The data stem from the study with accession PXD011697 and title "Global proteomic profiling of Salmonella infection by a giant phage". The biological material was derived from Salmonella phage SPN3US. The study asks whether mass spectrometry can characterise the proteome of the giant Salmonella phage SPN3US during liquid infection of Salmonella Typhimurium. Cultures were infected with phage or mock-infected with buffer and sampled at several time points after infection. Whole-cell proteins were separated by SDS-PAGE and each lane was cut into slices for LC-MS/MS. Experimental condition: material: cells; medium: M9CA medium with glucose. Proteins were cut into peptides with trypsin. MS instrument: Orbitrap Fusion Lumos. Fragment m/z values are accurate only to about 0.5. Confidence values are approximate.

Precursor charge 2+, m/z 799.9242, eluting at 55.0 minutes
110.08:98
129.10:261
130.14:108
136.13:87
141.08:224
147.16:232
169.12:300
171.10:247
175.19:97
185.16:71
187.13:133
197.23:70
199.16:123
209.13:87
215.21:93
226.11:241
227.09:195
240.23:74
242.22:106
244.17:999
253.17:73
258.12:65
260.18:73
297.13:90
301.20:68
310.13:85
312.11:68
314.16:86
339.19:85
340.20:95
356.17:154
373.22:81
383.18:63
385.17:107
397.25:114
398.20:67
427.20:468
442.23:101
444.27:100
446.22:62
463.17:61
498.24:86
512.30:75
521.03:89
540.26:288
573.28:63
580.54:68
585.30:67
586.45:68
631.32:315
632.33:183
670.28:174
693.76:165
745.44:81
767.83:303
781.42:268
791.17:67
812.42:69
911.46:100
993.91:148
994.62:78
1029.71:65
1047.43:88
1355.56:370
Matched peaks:
y1 +K	147.16
y2 +P	244.17
y4 +SD	446.22
b4	442.23
b6 +LD	670.28
b8 +QL	911.46
b12	1355.56
y1-H2O	129.10
y2-H2O	226.11
b2-NH3	253.17
b3-NH3	310.13
b7-NH3	781.42
a2	242.22
parent-H2O++	791.17
First choice: LRGDLDQLIESDPK
Match probability: 99%
Modifications: none; Formula: C68H115N19O25; Backbone bonds with an ion: 6 of 13; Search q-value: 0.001; Residues the ladder does not order: L1-D4, L5-D6, Q7-L8, I9-E10, S11-D12